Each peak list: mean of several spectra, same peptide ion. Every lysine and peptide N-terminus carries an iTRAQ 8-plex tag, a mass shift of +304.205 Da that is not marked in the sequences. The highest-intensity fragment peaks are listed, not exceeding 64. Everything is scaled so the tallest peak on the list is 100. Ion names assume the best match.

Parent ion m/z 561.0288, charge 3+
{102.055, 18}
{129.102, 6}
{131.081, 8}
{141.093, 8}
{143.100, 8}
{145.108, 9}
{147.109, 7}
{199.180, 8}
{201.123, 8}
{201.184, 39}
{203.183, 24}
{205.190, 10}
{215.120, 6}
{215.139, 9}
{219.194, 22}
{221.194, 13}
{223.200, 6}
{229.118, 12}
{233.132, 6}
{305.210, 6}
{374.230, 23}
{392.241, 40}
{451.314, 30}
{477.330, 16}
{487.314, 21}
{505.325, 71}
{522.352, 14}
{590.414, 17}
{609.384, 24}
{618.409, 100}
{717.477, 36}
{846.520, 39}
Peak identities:
  451.31 y1
  522.35 y2
  609.38 y3
  392.24 b1
  505.33 b2
  618.41 b3
  717.48 b4
  846.52 b5
  487.31 b2-H2O
  477.33 a2
  590.41 a3
  201.12 internal-IS
  229.12 internal-VE
  102.06 E immonium
  305.21 intact tag
Best candidate: SLLVELISAK - 0.99
Elemental formula: C63[13C]14H137N17[15N]2O21
Calculated monoisotopic mass: 1680.0647 Da
Explained intensity: 68%
Bond coverage: 8 of 9
Protein match: Lipoxygenase 2, chloroplastic (LOX2, P38418)
Position in protein: 105-114

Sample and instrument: The biological source of the sample is Arabidopsis thaliana. Fragmentation | HCD.